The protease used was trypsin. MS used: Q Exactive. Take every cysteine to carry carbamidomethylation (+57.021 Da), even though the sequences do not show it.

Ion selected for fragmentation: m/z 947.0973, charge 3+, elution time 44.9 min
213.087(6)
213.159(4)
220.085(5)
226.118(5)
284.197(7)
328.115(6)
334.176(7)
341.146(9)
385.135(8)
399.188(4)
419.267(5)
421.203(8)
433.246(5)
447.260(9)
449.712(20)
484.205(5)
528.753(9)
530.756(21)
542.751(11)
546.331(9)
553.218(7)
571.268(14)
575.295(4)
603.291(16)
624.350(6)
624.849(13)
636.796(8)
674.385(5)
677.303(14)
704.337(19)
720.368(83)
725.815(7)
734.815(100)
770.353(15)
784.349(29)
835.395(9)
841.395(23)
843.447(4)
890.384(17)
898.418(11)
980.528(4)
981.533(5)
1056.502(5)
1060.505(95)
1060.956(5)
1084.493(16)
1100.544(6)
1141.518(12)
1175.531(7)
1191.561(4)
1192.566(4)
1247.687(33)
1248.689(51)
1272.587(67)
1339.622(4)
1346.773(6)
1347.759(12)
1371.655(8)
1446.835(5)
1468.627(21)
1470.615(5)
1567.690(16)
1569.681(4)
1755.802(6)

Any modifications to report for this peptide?
No, none to report.

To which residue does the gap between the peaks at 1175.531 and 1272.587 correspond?
The observed gap, 97.056, agrees with the residue mass of proline (P), 97.053.

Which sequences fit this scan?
{"RAEFAEHGWGPDDVPDPQDPATFER": "99%"}

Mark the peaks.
{"int(PD)": 213.087, "y3++": 226.118, "int(PDD)": 328.115, "int(DPQ)": 341.146, "int(GPDD)": 385.135, "b7++": 421.203, "b8++": 449.712, "y9++": 530.756, "b9++": 542.751, "b10++": 571.268, "b5": 575.295, "y11++": 636.796, "b12++": 677.303, "b6": 704.337, "y6": 720.368, "b13-H2O++": 725.815, "b13++": 734.815, "b14++": 784.349, "y7": 835.395, "b7": 841.395, "b16++": 890.384, "b8": 898.418, "a9": 1056.502, "y9": 1060.505, "b9": 1084.493, "b10": 1141.518, "y10": 1175.531, "y11": 1272.587, "y12": 1371.655, "b13": 1468.627, "b14": 1567.690}

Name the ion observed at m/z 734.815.
The peak at m/z 734.815 belongs to b13++, i.e. the first 13 residues (RAEFAEHGWGPDD), charge 2+.

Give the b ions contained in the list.
b5, b6, b7, b8, b9, b10, b12, b13, b14 and b16.

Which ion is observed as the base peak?
Ion b13++ is the peak at m/z 734.815: the first 13 residues (RAEFAEHGWGPDD), charge 2+.

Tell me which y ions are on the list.
y3, y6, y7, y9, y10, y11 and y12.